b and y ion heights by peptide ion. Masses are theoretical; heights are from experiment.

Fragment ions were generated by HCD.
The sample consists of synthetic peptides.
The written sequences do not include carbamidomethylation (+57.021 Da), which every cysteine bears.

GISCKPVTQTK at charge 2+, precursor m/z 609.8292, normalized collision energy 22
147.113 <88> y1, 171.113 <82> b2, 248.160 <155> y2, 258.145 <54> b3, 418.175 <138> b4, 477.267 <138> y4
481.260 <201> y8++, 524.776 <999> y9++, 536.776 <39> b10++, 546.270 <151> b5, 581.318 <63> y10++, 673.388 <765> y6
742.392 <91> b7, 801.483 <139> y7, 843.439 <59> b8, 961.514 <79> y8, 971.498 <132> b9, 1048.546 <179> y9
1072.546 <93> b10

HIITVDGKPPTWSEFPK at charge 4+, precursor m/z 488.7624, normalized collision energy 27
147.113 <456> y1, 244.166 <401> y2, 251.150 <417> b2, 364.234 <418> b3, 387.221 <87> b11+++, 391.234 <134> y3
432.751 <127> b8++, 465.282 <999> b4, 481.277 <191> b9++, 520.277 <134> y4, 530.272 <132> y14+++, 544.774 <718> y9++
564.350 <121> b5, 580.327 <327> b11++, 607.309 <631> y5, 637.332 <237> y11++, 694.846 <864> y12++, 736.399 <111> b7
793.388 <355> y6, 991.488 <131> y8, 1088.541 <780> y9

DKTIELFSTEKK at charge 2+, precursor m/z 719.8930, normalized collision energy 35
147.113 <436> y1, 244.129 <999> b2, 275.208 <526> y2, 345.177 <659> b3, 404.250 <193> y3, 458.261 <170> b4
491.266 <25> y8++, 505.298 <240> y4, 587.304 <137> b5, 592.330 <480> y5, 662.380 <128> y11++, 700.388 <92> b6
739.398 <523> y6, 847.456 <42> b7, 852.483 <551> y7, 934.488 <34> b8, 981.525 <757> y8, 1094.609 <482> y9
1195.657 <546> y10

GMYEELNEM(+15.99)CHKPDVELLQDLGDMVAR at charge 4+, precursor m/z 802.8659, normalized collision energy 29
175.119 <100> y1, 189.069 <43> b2, 246.156 <73> y2, 345.224 <89> y3, 352.133 <36> b3, 381.202 <31> y7++
476.265 <198> y4, 481.175 <20> b4, 502.745 <35> y9++, 559.287 <20> y10++, 591.292 <196> y5, 610.218 <22> b5
648.313 <999> y6, 660.271 <16> b16+++, 697.966 <17> b17+++, 723.302 <14> b6, 761.397 <233> y7, 876.424 <360> y8
925.381 <17> b15++, 989.903 <132> b16++, 1004.483 <186> y9, 1046.445 <221> b17++, 1102.987 <114> b18++, 1117.567 <20> y10
1167.016 <26> b19++, 1224.529 <195> b20++

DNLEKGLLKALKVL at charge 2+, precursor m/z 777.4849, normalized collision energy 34
132.102 <55> y1, 230.077 <999> b2, 231.170 <79> y2, 343.161 <407> b3, 359.265 <251> y3, 472.204 <155> b4
472.349 <46> y4, 541.814 <137> b10++, 541.887 <19> y10++, 543.386 <36> y5, 598.356 <67> b11++, 600.299 <17> b5
606.408 <29> y11++, 657.320 <112> b6, 662.403 <365> b12++, 671.481 <64> y6, 711.938 <419> b13++, 719.971 <34> y13++
770.404 <133> b7, 784.565 <44> y7, 883.488 <162> b8, 897.650 <25> y8, 954.671 <125> y9, 1011.583 <63> b9
1082.620 <84> b10, 1195.704 <163> b11, 1211.809 <37> y11

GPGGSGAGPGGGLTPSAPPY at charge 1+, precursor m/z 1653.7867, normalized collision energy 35
155.081 <39> b2, 212.103 <68> b3, 269.124 <101> b4, 279.134 <253> y2, 356.156 <46> b5, 376.187 <999> y3
413.178 <40> b6, 447.224 <59> y4, 484.215 <85> b7, 541.237 <84> b8, 631.309 <199> y6, 638.289 <62> b9
695.311 <53> b10, 732.356 <50> y7, 752.332 <80> b11, 809.354 <55> b12, 922.438 <130> b13, 1023.485 <208> b14
1113.557 <38> y12, 1120.538 <28> b15, 1170.579 <31> y13, 1207.570 <48> b16, 1278.607 <145> b17

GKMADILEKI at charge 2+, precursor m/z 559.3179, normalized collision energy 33
132.102 <161> y1, 186.124 <999> b2, 260.197 <720> y2, 317.164 <304> b3, 388.201 <153> b4, 389.239 <280> y3
493.771 <21> b9++, 502.324 <256> y4, 503.228 <215> b5, 530.807 <52> y9++, 615.408 <183> y5, 616.312 <272> b6
729.396 <174> b7, 730.435 <217> y6, 801.472 <429> y7, 858.439 <210> b8, 932.512 <740> y8, 986.534 <44> b9

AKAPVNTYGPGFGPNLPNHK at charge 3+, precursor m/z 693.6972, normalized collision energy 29
147.113 <123> y1, 200.139 <688> b2, 271.176 <404> b3, 284.172 <147> y2, 398.215 <46> y3, 410.227 <455> y7++
438.738 <412> y8++, 467.298 <59> b5, 495.267 <999> y4, 500.267 <32> b10++, 512.272 <132> y9++, 528.777 <34> b11++
581.341 <44> b6, 589.309 <547> y11++, 608.352 <188> y5, 617.820 <355> y12++, 679.349 <43> b14++, 682.388 <175> b7
699.352 <105> y13++, 722.394 <189> y6, 749.875 <95> y14++, 792.912 <52> b16++, 806.897 <221> y15++, 819.447 <759> y7
841.438 <48> b17++, 845.452 <178> b8, 856.431 <58> y16++, 876.469 <896> y8, 902.473 <343> b9, 904.958 <685> y17++
940.476 <539> y18++, 1004.524 <40> y19++, 1023.537 <186> y9, 1056.547 <247> b11, 1080.558 <210> y10, 1177.611 <314> y11
1203.616 <171> b12, 1234.633 <358> y12, 1260.637 <109> b13, 1397.696 <81> y13

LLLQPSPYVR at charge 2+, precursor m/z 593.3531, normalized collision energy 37
175.119 <102> y1, 227.175 <528> b2, 274.187 <21> y2, 311.171 <9> y5++, 340.259 <55> b3, 359.698 <25> y6++
437.251 <16> y3, 468.318 <5> b4, 534.303 <105> y4, 536.811 <1> y9++, 621.336 <72> y5, 718.388 <999> y6
846.447 <112> y7, 959.531 <130> y8, 1072.615 <10> y9

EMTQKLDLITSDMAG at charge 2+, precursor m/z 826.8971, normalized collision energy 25
147.076 <52> y2, 261.090 <62> b2, 278.117 <133> y3, 362.138 <20> b3, 393.144 <57> y4, 480.176 <72> y5
480.247 <28> b8++, 490.197 <19> b4, 536.789 <98> b9++, 581.224 <288> y6, 587.313 <141> b10++, 618.292 <17> b5
688.342 <999> b12++, 694.308 <100> y7, 731.376 <104> b6, 753.863 <115> b13++, 789.381 <97> b14++, 807.392 <14> y8
846.403 <91> b7, 959.487 <272> b8, 1072.571 <566> b9, 1163.598 <40> y11, 1173.618 <142> b10, 1260.650 <20> b11
1291.656 <14> y12, 1375.677 <214> b12, 1392.704 <15> y13

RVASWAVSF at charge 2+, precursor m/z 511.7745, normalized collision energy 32
166.086 <582> y1, 253.118 <745> y2, 300.666 <28> b5++, 327.214 <10> b3, 336.185 <39> b6++, 352.187 <20> y3
385.719 <10> b7++, 414.246 <28> b4, 429.235 <36> b8++, 600.325 <197> b5, 671.362 <999> b6, 770.431 <799> b7
857.463 <183> b8

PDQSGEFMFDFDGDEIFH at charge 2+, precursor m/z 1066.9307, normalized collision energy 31
156.077 <999> y1, 213.087 <221> b2, 303.145 <678> y2, 341.146 <475> b3, 416.229 <105> y3, 428.178 <100> b4
545.272 <135> y4, 614.242 <198> b6, 717.320 <370> y6, 761.310 <153> b7, 832.347 <143> y7, 979.416 <277> y8
1094.443 <198> y9, 1154.446 <67> b10, 1241.511 <217> y10, 1372.551 <163> y11, 1519.620 <110> y12

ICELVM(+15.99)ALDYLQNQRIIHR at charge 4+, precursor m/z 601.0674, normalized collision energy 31
175.119 <74> y1, 274.122 <42> b2, 403.165 <104> b3, 468.778 <37> y7++, 516.249 <94> b4, 532.807 <137> y8++
589.349 <211> y9++, 596.318 <31> y14+++, 615.317 <159> b5, 670.881 <390> y10++, 728.394 <999> y11++, 743.050 <19> b18+++
762.352 <78> b6, 784.936 <206> y12++, 820.455 <289> y13++, 833.390 <120> b7, 893.973 <51> y14++

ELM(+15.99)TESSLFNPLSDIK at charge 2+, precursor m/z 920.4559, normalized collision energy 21
147.113 <239> y1, 260.197 <126> y2, 390.169 <191> b3, 462.256 <311> y4, 620.260 <333> b5, 672.393 <790> y6
786.436 <744> y7, 799.393 <466> y14++, 907.408 <156> b8, 933.504 <999> y8, 1046.588 <357> y9, 1054.476 <118> b9
1133.620 <380> y10, 1168.519 <237> b10, 1220.652 <986> y11, 1349.695 <173> y12, 1450.742 <388> y13, 1693.799 <104> b15